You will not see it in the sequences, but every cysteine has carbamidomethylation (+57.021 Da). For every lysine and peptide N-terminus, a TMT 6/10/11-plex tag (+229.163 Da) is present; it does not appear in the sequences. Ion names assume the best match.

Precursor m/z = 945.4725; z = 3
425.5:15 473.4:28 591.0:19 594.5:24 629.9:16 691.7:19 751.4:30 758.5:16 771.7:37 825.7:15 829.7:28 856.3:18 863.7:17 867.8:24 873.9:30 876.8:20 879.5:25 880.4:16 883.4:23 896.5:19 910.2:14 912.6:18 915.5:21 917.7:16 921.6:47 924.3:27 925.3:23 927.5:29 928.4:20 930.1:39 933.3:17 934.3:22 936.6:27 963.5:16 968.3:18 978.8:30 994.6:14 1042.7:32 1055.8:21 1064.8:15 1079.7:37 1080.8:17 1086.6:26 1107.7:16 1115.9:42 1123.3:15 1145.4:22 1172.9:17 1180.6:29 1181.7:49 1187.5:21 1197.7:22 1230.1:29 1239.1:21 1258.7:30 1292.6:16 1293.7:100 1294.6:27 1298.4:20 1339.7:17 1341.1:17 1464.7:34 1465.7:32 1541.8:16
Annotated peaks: 758.5 (y4) | 829.7 (y5) | 1086.6 (y7) | 1187.5 (y8) | 594.5 (y8^2) | 1258.7 (y9) | 629.9 (y9^2) | 1541.8 (y12) | 771.7 (y12^2) | 1239.1 (y20^2) | 1180.6 (b8) | 1293.7 (b9) | 1230.1 (b20^2) | 1339.7 (y10-18) | 930.1 (b15-18^2) | 994.6 (b6 or b16-18^2) | 1294.6 (b9+i)
What it could be:
  QWTSMMEGLPSVATQEANMHK [firm]
Modifications: only the fixed ones
Chemical formula: C116[13C]8H198N30[15N]2O37S3
Precursor mass error: -0.4 ppm
Matched intensity: 31%
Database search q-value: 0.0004
Protein's organism: Homo sapiens

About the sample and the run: Sample organism: Homo sapiens. Cleavage enzyme: trypsin. Tandem mass spectra were obtained on Orbitrap Fusion Lumos by means of CID fragmentation. Fragment masses are of low resolution, good to about 0.5 m/z.